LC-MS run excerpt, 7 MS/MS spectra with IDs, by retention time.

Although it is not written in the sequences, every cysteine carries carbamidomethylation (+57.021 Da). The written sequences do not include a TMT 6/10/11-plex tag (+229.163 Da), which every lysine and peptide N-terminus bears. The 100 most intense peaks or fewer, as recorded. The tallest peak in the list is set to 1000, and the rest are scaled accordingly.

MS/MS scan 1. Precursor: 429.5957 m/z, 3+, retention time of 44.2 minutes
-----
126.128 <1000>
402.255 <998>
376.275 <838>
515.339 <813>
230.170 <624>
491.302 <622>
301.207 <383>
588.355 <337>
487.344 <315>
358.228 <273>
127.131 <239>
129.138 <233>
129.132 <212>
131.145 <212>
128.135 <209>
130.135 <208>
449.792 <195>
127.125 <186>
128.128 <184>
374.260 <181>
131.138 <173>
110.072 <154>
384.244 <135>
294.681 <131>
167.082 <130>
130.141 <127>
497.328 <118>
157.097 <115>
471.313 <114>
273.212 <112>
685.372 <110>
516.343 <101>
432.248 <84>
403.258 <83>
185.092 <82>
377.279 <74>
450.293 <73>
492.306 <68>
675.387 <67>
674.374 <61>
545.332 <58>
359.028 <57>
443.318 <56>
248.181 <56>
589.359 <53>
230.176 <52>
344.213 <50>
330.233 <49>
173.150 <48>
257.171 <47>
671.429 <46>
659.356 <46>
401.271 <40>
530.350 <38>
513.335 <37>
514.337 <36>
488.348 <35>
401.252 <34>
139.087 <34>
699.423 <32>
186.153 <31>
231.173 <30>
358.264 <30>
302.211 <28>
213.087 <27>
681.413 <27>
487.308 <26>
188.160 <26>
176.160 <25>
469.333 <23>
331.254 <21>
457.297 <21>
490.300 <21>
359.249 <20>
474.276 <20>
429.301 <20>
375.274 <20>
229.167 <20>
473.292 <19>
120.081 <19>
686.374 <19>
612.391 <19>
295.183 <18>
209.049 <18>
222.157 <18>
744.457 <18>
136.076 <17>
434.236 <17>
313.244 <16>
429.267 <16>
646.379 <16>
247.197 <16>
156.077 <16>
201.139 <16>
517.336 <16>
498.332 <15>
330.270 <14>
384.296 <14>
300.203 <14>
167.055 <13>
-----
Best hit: ATLPSPDK
Match confidence: high, 99%
PTMs: only the fixed ones
Chemical formula: C52[13C]8H101N11[15N]2O17
Precursor mass error: +0.4 ppm
Share of listed intensity explained: 81%
Protein: Ubiquitin-like modifier-activating enzyme 1 (UBA1, P22314)
Neutral mass: 1285.765 Da
Peak labels:
y1	376.28
y2	491.30
y3	588.36
y3^2+	294.68
y4	675.39
b1	301.21
b2	402.26
b3	515.34
b4	612.39
b5	699.42
y1-H2O	358.26
y1-NH3	359.25
y2-H2O	473.29
y2-NH3	474.28
b2-H2O	384.24
b3-H2O	497.33
b5-H2O	681.41
a1	273.21
a2	374.26
a3	487.34
a5	671.43
PS-CO internal	157.10
PS-H2O internal	167.08
PS internal	185.09
PD internal	213.09
cleaved tag	230.17
tag reporter	126.13
tag reporter	127.13
tag reporter	127.13
tag reporter	128.13
tag reporter	128.14
tag reporter	129.13
tag reporter	129.14
tag reporter	130.14
tag reporter	130.14
tag reporter	131.14
tag reporter	131.15
cleaved tag M+1	231.17
y3^2+ M+1	295.18
b1 M+1	302.21
y1 M+1	377.28
b2 M+1	403.26
a3 M+1	488.35
y2 M+1	492.31
b3-H2O M+1	498.33
b3 M+1	516.34
y3 M+1	589.36

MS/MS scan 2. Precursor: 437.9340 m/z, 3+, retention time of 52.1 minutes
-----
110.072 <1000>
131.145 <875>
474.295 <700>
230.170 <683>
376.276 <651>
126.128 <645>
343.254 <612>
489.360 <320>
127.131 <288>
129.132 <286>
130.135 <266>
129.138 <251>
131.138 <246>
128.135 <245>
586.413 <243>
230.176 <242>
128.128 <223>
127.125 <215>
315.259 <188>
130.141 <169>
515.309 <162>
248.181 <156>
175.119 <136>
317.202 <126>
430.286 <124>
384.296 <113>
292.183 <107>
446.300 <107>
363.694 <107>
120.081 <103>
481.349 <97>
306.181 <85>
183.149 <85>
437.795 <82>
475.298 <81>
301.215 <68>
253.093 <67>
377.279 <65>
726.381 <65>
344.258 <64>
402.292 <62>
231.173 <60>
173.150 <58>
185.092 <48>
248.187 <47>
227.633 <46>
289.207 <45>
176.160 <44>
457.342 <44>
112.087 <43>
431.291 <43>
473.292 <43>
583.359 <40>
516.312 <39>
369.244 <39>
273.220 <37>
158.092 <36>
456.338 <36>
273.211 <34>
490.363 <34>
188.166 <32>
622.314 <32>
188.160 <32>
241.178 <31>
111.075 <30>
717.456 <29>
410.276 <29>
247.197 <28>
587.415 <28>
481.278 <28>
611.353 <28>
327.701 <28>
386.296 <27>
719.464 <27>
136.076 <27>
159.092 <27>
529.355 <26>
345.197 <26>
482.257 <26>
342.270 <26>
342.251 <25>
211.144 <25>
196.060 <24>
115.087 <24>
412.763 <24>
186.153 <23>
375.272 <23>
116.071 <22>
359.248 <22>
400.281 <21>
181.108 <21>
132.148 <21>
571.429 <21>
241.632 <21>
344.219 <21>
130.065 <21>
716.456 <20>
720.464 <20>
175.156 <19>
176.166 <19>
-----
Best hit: LMHDPLK
Match confidence: high, 98%
PTMs: only the fixed ones
Chemical formula: C54[13C]8H104N12[15N]2O14S
Precursor mass error: +1.2 ppm
Share of listed intensity explained: 75%
Protein: Dual E2 ubiquitin-conjugating enzyme/E3 ubiquitin-protein ligase BIRC6 (BIRC6, Q9NR09)
Neutral mass: 1310.780 Da
Peak labels:
y1	376.28
y2	489.36
y3	586.41
b1	343.25
b2	474.30
b3	611.35
b3^2+	306.18
b4	726.38
b4^2+	363.69
y1-NH3	359.25
a1	315.26
a2	446.30
a3	583.36
PL-CO internal	183.15
PL internal	211.14
HD internal	253.09
imm H	110.07
cleaved tag	230.17
tag reporter	126.13
tag reporter	127.13
tag reporter	127.13
tag reporter	128.13
tag reporter	128.14
tag reporter	129.13
tag reporter	129.14
tag reporter	130.14
tag reporter	130.14
tag reporter	131.14
tag reporter	131.15
imm H M+1	111.08
tag reporter M+1	132.15
cleaved tag M+1	231.17
b1 M+1	344.26
y1 M+1	377.28
b2 M+1	475.30
y2 M+1	490.36
y3 M+1	587.42

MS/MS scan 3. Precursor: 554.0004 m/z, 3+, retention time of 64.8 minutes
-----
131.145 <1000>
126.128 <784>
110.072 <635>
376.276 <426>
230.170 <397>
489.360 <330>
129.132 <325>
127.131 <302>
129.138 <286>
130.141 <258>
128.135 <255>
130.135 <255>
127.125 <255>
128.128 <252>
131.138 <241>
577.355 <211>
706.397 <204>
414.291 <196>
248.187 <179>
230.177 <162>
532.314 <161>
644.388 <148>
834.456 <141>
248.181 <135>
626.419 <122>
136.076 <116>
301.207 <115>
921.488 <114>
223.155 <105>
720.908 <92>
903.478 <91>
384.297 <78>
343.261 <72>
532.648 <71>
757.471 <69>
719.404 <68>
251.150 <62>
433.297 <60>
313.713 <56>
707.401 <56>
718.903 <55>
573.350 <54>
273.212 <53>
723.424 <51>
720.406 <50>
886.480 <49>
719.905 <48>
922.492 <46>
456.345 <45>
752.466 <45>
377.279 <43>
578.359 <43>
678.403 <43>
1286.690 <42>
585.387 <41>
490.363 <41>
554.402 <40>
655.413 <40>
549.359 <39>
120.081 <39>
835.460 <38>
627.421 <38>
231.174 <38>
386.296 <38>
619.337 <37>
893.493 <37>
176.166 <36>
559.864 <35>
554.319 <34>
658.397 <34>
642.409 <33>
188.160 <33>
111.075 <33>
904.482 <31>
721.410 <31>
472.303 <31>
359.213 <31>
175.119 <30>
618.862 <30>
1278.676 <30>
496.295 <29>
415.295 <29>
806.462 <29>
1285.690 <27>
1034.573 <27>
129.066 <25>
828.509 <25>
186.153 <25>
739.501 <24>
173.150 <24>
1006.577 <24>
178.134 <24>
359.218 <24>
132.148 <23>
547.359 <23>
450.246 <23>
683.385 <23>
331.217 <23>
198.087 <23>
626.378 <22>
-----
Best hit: ALYEQSLHIK
Match confidence: high, 99%
PTMs: only the fixed ones
Chemical formula: C71[13C]8H128N16[15N]2O20
Precursor mass error: +1.9 ppm
Share of listed intensity explained: 76%
Protein: COP9 signalosome complex subunit 2 (COPS2, P61201)
Neutral mass: 1658.979 Da
Peak labels:
y1	376.28
y2	489.36
y3	626.42
y3^2+	313.71
y4	739.50
b1	301.21
b2	414.29
b3	577.36
b4	706.40
b5	834.46
b6	921.49
b7	1034.57
b6-H2O	903.48
a1	273.21
a2	386.30
a3	549.36
a4	678.40
a5	806.46
a6	893.49
a7	1006.58
LH-CO internal	223.16
LH internal	251.15
imm H	110.07
imm Y	136.08
cleaved tag	230.17
tag reporter	126.13
tag reporter	127.13
tag reporter	127.13
tag reporter	128.13
tag reporter	128.14
tag reporter	129.13
tag reporter	129.14
tag reporter	130.14
tag reporter	130.14
tag reporter	131.14
tag reporter	131.15
imm H M+1	111.08
tag reporter M+1	132.15
cleaved tag M+1	231.17
y1 M+1	377.28
b2 M+1	415.30
y2 M+1	490.36
b3 M+1	578.36
y3 M+1	627.42
b4 M+1	707.40
b5 M+1	835.46
b6-H2O M+1	904.48
b6 M+1	922.49

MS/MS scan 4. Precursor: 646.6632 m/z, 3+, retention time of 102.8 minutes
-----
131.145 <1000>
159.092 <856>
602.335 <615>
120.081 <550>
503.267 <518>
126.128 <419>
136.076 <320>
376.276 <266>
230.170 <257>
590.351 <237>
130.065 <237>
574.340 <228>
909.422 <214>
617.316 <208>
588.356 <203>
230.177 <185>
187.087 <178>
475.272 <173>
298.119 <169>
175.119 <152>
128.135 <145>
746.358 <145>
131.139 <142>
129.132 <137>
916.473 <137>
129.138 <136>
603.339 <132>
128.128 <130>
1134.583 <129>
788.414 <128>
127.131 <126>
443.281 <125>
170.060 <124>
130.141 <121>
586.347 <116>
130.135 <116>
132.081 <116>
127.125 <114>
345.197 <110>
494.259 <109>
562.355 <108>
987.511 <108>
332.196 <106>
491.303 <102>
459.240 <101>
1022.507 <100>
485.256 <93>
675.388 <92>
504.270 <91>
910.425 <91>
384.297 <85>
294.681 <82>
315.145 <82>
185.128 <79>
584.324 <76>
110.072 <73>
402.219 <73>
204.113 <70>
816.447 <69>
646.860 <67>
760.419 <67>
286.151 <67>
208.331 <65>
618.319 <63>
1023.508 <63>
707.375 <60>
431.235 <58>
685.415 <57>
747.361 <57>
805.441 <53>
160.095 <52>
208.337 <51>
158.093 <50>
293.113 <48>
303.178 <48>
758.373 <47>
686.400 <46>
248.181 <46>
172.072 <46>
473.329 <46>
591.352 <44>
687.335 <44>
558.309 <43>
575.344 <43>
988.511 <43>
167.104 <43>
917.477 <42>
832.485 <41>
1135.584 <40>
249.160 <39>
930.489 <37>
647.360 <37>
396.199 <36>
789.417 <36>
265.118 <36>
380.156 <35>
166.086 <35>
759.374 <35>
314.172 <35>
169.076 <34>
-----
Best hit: DGTVWQLYEWQQR
Match confidence: high, 99%
PTMs: only the fixed ones
Chemical formula: C86[13C]4H129N22[15N]O25
Precursor mass error: +2.2 ppm
Share of listed intensity explained: 62%
Protein: Pleckstrin homology domain-containing family A member 7 (PLEKHA7, Q6IQ23)
Neutral mass: 1936.968 Da
Peak labels:
y1	175.12
y2	303.18
y3	431.24
y4	617.32
y5	746.36
y6	909.42
y7	1022.51
b1	345.20
b2	402.22
b3	503.27
b4	602.34
b5	788.41
b6	916.47
y1-NH3	158.09
y2-NH3	286.15
b3-H2O	485.26
b4-H2O	584.32
a3	475.27
a4	574.34
a5	760.42
YE-CO internal	265.12
YE internal	293.11
WQ internal	315.15
imm Y	136.08
imm W	159.09
cleaved tag	230.17
tag reporter	126.13
tag reporter	127.13
tag reporter	127.13
tag reporter	128.13
tag reporter	128.14
tag reporter	129.13
tag reporter	129.14
tag reporter	130.14
tag reporter	130.14
tag reporter	131.14
tag reporter	131.15
imm W M+1	160.10
b3 M+1	504.27
a4 M+1	575.34
b4 M+1	603.34
y4 M+1	618.32
y5 M+1	747.36
b5 M+1	789.42
y6 M+1	910.43
b6 M+1	917.48
y7 M+1	1023.51

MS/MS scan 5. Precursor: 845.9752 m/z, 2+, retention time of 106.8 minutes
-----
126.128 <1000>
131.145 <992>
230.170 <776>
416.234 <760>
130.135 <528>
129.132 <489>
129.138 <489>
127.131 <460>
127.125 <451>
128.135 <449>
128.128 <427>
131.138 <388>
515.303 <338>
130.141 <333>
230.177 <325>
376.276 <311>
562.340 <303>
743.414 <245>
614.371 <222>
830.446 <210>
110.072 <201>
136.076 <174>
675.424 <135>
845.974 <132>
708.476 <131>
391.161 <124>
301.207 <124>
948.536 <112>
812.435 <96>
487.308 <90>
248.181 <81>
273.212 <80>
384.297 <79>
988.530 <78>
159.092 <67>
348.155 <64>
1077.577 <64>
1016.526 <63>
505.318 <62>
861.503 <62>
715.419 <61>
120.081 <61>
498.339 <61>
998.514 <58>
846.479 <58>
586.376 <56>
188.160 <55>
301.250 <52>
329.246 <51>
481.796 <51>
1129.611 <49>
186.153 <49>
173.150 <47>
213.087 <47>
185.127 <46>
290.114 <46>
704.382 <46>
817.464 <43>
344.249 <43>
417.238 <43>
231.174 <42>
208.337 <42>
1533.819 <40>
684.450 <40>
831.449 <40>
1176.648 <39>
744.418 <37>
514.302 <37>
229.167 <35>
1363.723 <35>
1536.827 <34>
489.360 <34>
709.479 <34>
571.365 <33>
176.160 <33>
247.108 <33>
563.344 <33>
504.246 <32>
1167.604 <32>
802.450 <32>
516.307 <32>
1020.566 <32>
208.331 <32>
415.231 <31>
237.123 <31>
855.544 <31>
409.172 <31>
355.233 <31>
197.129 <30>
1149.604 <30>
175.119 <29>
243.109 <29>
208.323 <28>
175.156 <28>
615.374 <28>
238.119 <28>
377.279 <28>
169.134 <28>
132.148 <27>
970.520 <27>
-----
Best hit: ADVVESWIGEK
Match confidence: high, 99%
PTMs: only the fixed ones
Chemical formula: C71[13C]8H125N15[15N]2O23
Precursor mass error: +0.9 ppm
Share of listed intensity explained: 79%
Protein: Spectrin alpha chain, non-erythrocytic 1 (SPTAN1, Q13813)
Neutral mass: 1689.936 Da
Peak labels:
y1	376.28
y2	505.32
y3	562.34
y4	675.42
y5	861.50
y6	948.54
y7	1077.58
y8	1176.65
b1	301.21
b2	416.23
b3	515.30
b4	614.37
b5	743.41
b6	830.45
b7	1016.53
b8	1129.61
b6-H2O	812.44
b7-H2O	998.51
a1	273.21
a3	487.31
a4	586.38
a5	715.42
a6	802.45
a7	988.53
prec^2+	845.97
imm W	159.09
cleaved tag	230.17
tag reporter	126.13
tag reporter	127.13
tag reporter	127.13
tag reporter	128.13
tag reporter	128.14
tag reporter	129.13
tag reporter	129.14
tag reporter	130.14
tag reporter	130.14
tag reporter	131.14
tag reporter	131.15
tag reporter M+1	132.15
cleaved tag M+1	231.17
y1 M+1	377.28
b2 M+1	417.24
b3 M+1	516.31
y3 M+1	563.34
b4 M+1	615.37
b5 M+1	744.42
b6 M+1	831.45
prec^2+ M+1	846.48

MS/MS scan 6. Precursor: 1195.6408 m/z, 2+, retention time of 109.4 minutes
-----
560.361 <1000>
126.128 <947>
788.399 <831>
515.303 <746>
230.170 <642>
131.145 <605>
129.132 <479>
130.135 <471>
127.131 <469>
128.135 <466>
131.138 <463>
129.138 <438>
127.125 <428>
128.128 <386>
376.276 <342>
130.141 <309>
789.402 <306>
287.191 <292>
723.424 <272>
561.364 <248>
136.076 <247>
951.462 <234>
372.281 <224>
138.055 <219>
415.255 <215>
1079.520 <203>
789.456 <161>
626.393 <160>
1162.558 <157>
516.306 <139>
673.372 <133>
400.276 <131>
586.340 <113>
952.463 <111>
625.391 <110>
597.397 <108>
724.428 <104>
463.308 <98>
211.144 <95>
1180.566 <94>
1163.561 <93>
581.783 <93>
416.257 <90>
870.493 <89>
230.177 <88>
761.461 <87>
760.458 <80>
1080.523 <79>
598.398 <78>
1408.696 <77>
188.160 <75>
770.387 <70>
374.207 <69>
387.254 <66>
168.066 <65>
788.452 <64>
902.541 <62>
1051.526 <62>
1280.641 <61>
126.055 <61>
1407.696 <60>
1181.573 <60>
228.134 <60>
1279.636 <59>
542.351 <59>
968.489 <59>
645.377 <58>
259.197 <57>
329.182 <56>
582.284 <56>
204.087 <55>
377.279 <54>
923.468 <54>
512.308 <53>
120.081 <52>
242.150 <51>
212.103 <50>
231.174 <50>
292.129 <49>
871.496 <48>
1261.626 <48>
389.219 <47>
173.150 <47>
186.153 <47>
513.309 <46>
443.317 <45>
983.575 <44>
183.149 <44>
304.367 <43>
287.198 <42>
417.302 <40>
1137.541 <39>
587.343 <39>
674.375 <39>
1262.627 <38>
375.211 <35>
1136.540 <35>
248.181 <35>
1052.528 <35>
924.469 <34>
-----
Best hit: GIDASDYQTVQIFYPSK
Match confidence: high, 99%
PTMs: only the fixed ones
Chemical formula: C104[13C]8H170N22[15N]2O33
Precursor mass error: +4.2 ppm
Share of listed intensity explained: 83%
Protein: Prolyl endopeptidase (PREP, P48147)
Neutral mass: 2389.267 Da
Peak labels:
y1	376.28
y2	463.31
y3	560.36
y4	723.42
y5	870.49
y6	983.58
b1	287.19
b2	400.28
b3	515.30
b4	586.34
b5	673.37
b6	788.40
b7	951.46
b8	1079.52
b9	1180.57
b10	1279.64
b11	1407.70
y3-H2O	542.35
b6-H2O	770.39
b9-H2O	1162.56
b10-H2O	1261.63
a1	259.20
a2	372.28
a5	645.38
a7	923.47
a8	1051.53
VQ internal	228.13
QI internal	242.15
YQ internal	292.13
QTV internal	329.18
QIF internal	389.22
imm F	120.08
imm Y	136.08
cleaved tag	230.17
tag reporter	126.13
tag reporter	127.13
tag reporter	127.13
tag reporter	128.13
tag reporter	128.14
tag reporter	129.13
tag reporter	129.14
tag reporter	130.14
tag reporter	130.14
tag reporter	131.14
tag reporter	131.15
cleaved tag M+1	231.17
y1 M+1	377.28
b3 M+1	516.31
y3 M+1	561.36
b4 M+1	587.34
b5 M+1	674.38
y4 M+1	724.43
b6 M+1	789.40
y5 M+1	871.50
a7 M+1	924.47
b7 M+1	952.46
a8 M+1	1052.53
b8 M+1	1080.52
b9-H2O M+1	1163.56
b9 M+1	1181.57
b10-H2O M+1	1262.63
b10 M+1	1280.64
b11 M+1	1408.70

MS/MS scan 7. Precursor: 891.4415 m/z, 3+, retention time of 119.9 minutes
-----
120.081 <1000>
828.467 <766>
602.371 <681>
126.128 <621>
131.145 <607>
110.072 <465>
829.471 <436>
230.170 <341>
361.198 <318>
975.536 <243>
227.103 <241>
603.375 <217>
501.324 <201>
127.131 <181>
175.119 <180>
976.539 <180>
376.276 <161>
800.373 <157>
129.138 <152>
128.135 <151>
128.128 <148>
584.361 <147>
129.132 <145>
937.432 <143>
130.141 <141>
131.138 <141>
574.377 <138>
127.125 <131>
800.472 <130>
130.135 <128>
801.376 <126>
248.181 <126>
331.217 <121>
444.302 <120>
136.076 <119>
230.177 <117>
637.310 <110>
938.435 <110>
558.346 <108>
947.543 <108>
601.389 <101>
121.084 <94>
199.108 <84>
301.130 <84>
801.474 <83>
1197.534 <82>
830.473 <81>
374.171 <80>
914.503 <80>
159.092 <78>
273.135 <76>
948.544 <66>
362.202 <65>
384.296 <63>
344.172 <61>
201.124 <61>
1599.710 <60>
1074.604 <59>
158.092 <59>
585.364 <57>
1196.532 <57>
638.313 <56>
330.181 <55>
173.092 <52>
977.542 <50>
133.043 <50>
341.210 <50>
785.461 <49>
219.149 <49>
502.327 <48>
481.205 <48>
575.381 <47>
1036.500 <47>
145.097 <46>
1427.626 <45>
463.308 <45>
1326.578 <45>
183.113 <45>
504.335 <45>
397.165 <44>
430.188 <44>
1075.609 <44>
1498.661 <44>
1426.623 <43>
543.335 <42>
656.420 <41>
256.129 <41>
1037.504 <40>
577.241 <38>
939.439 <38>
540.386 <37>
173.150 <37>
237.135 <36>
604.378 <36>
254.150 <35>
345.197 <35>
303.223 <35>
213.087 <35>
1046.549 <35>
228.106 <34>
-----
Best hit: TLGTPEFVTATECVHYFEWR
Match confidence: high, 99%
PTMs: only the fixed ones
Chemical formula: C120[13C]4H179N28[15N]O35S
Precursor mass error: +3.1 ppm
Share of listed intensity explained: 88%
Protein: Cation-independent mannose-6-phosphate receptor (IGF2R, P11717)
Neutral mass: 2671.303 Da
Peak labels:
y1	175.12
y2	361.20
y4	637.31
y5	800.37
y6	937.43
y7	1036.50
y8	1196.53
y10	1426.62
b1	331.22
b2	444.30
b3	501.32
b4	602.37
b6	828.47
b7	975.54
b8	1074.60
y1-NH3	158.09
y2-NH3	344.17
b4-H2O	584.36
a1	303.22
a4	574.38
a6	800.47
a7	947.54
TA-CO internal	145.10
TA internal	173.09
VT-H2O internal	183.11
TP internal	199.11
VT internal	201.12
PE internal	227.10
VH internal	237.14
GTP internal	256.13
HY-CO internal	273.14
HY internal	301.13
PEF internal	374.17
CVH internal	397.17
HYFE internal	577.24
imm H	110.07
imm F	120.08
imm C(cam)	133.04
imm Y	136.08
imm W	159.09
cleaved tag	230.17
tag reporter	126.13
tag reporter	127.13
tag reporter	127.13
tag reporter	128.13
tag reporter	128.14
tag reporter	129.13
tag reporter	129.14
tag reporter	130.14
tag reporter	130.14
tag reporter	131.14
tag reporter	131.15
imm F M+1	121.08
PE internal M+1	228.11
y2 M+1	362.20
b3 M+1	502.33
a4 M+1	575.38
b4-H2O M+1	585.36
b4 M+1	603.38
b4 M+2	604.38
y4 M+1	638.31
y5 M+1	801.38
a6 M+1	801.47
b6 M+1	829.47
b6 M+2	830.47
y6 M+1	938.44
y6 M+2	939.44
a7 M+1	948.54
b7 M+1	976.54
b7 M+2	977.54
y7 M+1	1037.50
b8 M+1	1075.61
y8 M+1	1197.53
y10 M+1	1427.63

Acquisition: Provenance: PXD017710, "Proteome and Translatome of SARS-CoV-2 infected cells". Sample organism: Homo sapiens. Experimental condition: run type: fraction series; material: cells; fraction: 5. Peptides were generated by digestion with trypsin. Fragmentation: HCD; instrument: Q Exactive HF.